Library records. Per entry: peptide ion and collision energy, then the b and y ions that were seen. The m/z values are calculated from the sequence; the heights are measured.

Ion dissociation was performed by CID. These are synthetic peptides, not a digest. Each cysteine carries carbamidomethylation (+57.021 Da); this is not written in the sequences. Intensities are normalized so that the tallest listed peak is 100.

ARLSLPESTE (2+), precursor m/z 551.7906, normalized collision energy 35
228.146(2) <b2>,249.108(11) <y2>,336.140(7) <y3>,341.230(2) <b3>,384.224(2) <b7++>,
427.740(2) <b8++>,428.262(6) <b4>,465.183(3) <y4>,478.264(18) <b9++>,516.272(2) <y9++>,
541.346(100) <b5>,562.235(83) <y5>,638.398(12) <b6>,675.320(6) <y6>,762.352(1) <y7>,
767.441(21) <b7>,854.473(18) <b8>,875.436(3) <y8>,955.521(18) <b9>

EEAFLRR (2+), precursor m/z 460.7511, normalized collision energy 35
175.119(19) <y1>,259.092(5) <b2>,296.190(6) <y4++>,330.130(5) <b3>,331.220(3) <y2>,
331.708(100) <y5++>,373.695(1) <b6++>,396.230(78) <y6++>,444.304(19) <y3>,591.373(3) <y4>,
662.410(5) <y5>,746.383(17) <b6>

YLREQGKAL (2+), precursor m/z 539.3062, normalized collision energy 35
203.139(4) <y2>,277.155(3) <b2>,331.234(2) <y3>,388.255(2) <y4>,401.233(2) <y7++>,
433.256(3) <b3>,438.240(37) <b7++>,457.775(2) <y8++>,473.759(100) <b8++>,516.314(6) <y5>,
562.298(5) <b4>,690.357(11) <b5>,747.378(14) <b6>,801.458(4) <y7>,875.473(16) <b7>

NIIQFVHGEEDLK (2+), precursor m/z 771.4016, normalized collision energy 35
228.134(9) <b2>,260.197(19) <y2>,341.218(21) <b3>,345.669(3) <y6++>,375.224(14) <y3>,
414.198(5) <y7++>,426.740(16) <b7++>,455.251(5) <b8++>,463.733(2) <y8++>,469.277(9) <b4>,
504.266(10) <y4>,519.772(3) <b9++>,537.267(10) <y9++>,584.293(5) <b10++>,601.296(19) <y10++>,
616.345(21) <b5>,633.309(14) <y5>,641.807(28) <b11++>,657.838(100) <y11++>,690.330(81) <y6>,
698.349(17) <b12++>,714.380(26) <y12++>,715.414(29) <b6>,827.389(76) <y7>,852.473(40) <b7>,
909.494(12) <b8>,926.458(59) <y8>,1038.537(21) <b9>,1073.526(66) <y9>,1167.579(24) <b10>,
1201.585(40) <y10>,1282.606(60) <b11>,1314.669(29) <y11>,1395.690(34) <b12>

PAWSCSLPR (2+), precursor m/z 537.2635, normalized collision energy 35
169.097(15) <b2>,175.119(9) <y1>,272.172(36) <y2>,316.663(3) <y5++>,355.176(22) <b3>,
360.179(4) <y6++>,385.256(10) <y3>,442.208(13) <b4>,453.219(31) <y7++>,472.288(28) <y4>,
488.737(9) <y8++>,602.239(7) <b5>,632.318(34) <y5>,689.271(15) <b6>,719.350(75) <y6>,
802.355(14) <b7>,899.408(6) <b8>,905.430(100) <y7>,976.467(23) <y8>

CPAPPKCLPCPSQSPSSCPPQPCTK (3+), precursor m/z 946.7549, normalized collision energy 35
329.128(12) <b3>,408.191(2) <y3>,414.208(3) <y7++>,426.181(2) <b4>,494.223(2) <y8++>,
505.244(50) <y4>,511.252(2) <b9++>,581.255(2) <y10++>,591.267(6) <b10++>,629.781(28) <y11++>,
633.302(2) <y5>,639.793(3) <b11++>,651.328(2) <b6>,673.297(9) <y12++>,683.309(4) <b12++>,
730.355(9) <y6>,737.327(4) <y13++>,747.339(22) <b13++>,780.843(3) <y14++>,790.855(50) <b14++>,
811.359(4) <b7>,827.408(100) <y7>,829.369(43) <y15++>,839.381(6) <b15++>,882.897(19) <b16++>,
924.443(31) <b8>,926.413(13) <b17++>,957.911(10) <y17++>,987.439(11) <y8>,1006.428(57) <b18++>,
1014.453(4) <y18++>,1021.496(3) <b9>,1054.955(5) <b19++>,1074.471(10) <y9>,1094.468(1) <y19++>,
1103.481(4) <b20++>,1158.516(27) <y20++>,1161.503(7) <y10>,1167.510(95) <b21++>,1181.526(37) <b10>,
1207.042(3) <y21++>,1216.037(2) <b22++>,1255.568(65) <y22++>,1258.555(69) <y11>,1291.087(12) <y23++>,
1296.052(4) <b23++>,1339.613(2) <y24++>,1345.588(30) <y12>,1346.576(17) <b24++>,1365.611(5) <b12>,
1473.646(5) <y13>,1493.670(9) <b13>,1560.678(2) <y14>,1580.702(13) <b14>,1657.731(5) <y15>,
1817.761(1) <y16>

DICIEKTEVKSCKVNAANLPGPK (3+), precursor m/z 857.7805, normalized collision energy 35
244.166(2) <y2>,301.187(5) <y3>,313.187(1) <y6++>,380.189(5) <b6++>,384.224(1) <y8++>,
389.149(30) <b3>,398.240(55) <y4>,441.246(2) <y9++>,490.780(1) <y10++>,495.234(2) <b8++>,
502.233(9) <b4>,511.324(10) <y5>,544.768(3) <b9++>,554.827(8) <y11++>,608.816(3) <b10++>,
625.367(16) <y6>,631.276(12) <b5>,634.843(11) <y12++>,652.332(5) <b11++>,678.359(32) <y13++>,
696.404(33) <y7>,732.347(16) <b12++>,742.406(32) <y14++>,759.371(11) <b6>,767.441(32) <y8>,
791.940(28) <y15++>,796.395(56) <b13++>,845.929(17) <b14++>,860.418(5) <b7>,881.484(87) <y9>,
902.950(18) <b15++>,906.985(73) <y17++>,938.469(22) <b16++>,971.033(77) <y18++>,973.987(15) <b17++>,
980.552(72) <y10>,989.461(15) <b8>,1031.009(11) <b18++>,1035.554(100) <y19++>,1087.551(41) <b19++>,
1088.529(56) <b9>,1092.096(22) <y20++>,1108.647(23) <y11>,1136.077(9) <b20++>,1164.588(24) <b21++>,
1172.112(14) <y21++>,1213.114(4) <b22++>,1216.624(11) <b10>,1228.654(1) <y22++>,1268.678(11) <y12>,
1303.656(5) <b11>,1355.710(12) <y13>,1463.687(2) <b12>,1483.805(2) <y14>

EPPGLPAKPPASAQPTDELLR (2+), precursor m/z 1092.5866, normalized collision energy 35
494.261(2) <b5>,530.330(10) <y4>,645.357(2) <y5>,662.351(1) <b7>,697.867(10) <y13++>,
761.915(2) <y14++>,790.446(2) <b8>,797.433(2) <y15++>,843.457(4) <y7>,845.960(16) <y16++>,
902.502(1) <y17++>,931.013(3) <y18++>,971.516(2) <y8>,979.539(23) <y19++>,984.551(2) <b10>,
1028.065(100) <y20++>,1042.553(2) <y9>,1055.588(1) <b11>,1129.585(2) <y10>,1200.622(2) <y11>,
1297.675(3) <y12>,1341.716(2) <b14>,1394.727(61) <y13>,1522.822(3) <y14>,1593.859(1) <y15>,
1654.844(3) <b17>,1690.912(9) <y16>,1861.018(3) <y18>

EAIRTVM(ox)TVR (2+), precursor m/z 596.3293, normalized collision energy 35
175.119(23) <y1>,201.087(8) <b2>,274.187(10) <y2>,314.171(5) <b3>,375.235(13) <y3>,
409.215(3) <b7++>,439.747(3) <y7++>,459.739(8) <b8++>,470.272(18) <b4>,496.289(5) <y8++>,
522.270(21) <y4>,531.808(100) <y9++>,571.320(8) <b5>,621.339(13) <y5>,670.388(13) <b6>,
722.387(36) <y6>,817.424(10) <b7>,918.471(13) <b8>,1017.540(44) <b9>

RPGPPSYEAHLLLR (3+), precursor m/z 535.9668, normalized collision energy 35
175.119(8) <y1>,204.621(2) <b4++>,253.148(2) <b5++>,254.161(16) <b2>,288.203(9) <y2>,
311.183(4) <b3>,326.219(48) <y5++>,361.737(49) <y6++>,378.195(5) <b7++>,401.287(64) <y3>,
408.235(3) <b4>,426.259(5) <y7++>,442.717(18) <b8++>,478.235(23) <b9++>,505.288(1) <b5>,
507.790(15) <y8++>,514.371(100) <y4>,546.765(47) <b10++>,592.320(18) <b6>,599.833(5) <y10++>,
603.307(43) <b11++>,648.359(17) <y11++>,651.430(57) <y5>,659.849(24) <b12++>,676.870(10) <y12++>,
716.391(13) <b13++>,722.467(30) <y6>,725.396(32) <y13++>,755.383(17) <b7>,851.510(12) <y7>,
884.426(39) <b8>,955.463(45) <b9>,1014.573(2) <y8>,1101.605(2) <y9>,1198.658(2) <y10>

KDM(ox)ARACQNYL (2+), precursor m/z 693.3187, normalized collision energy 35
244.129(4) <b2>,295.165(5) <y2>,391.165(1) <b3>,409.208(1) <y3>,425.189(1) <b7++>,
462.202(1) <b4>,489.218(6) <b8++>,537.267(19) <y4>,546.240(25) <b9++>,571.758(2) <y9++>,
618.303(12) <b5>,627.771(100) <b10++>,629.271(7) <y10++>,768.334(2) <y6>,849.371(6) <b7>,
924.436(4) <y7>,977.429(11) <b8>,995.473(5) <y8>,1091.472(5) <b9>,1142.508(17) <y9>,
1257.535(16) <y10>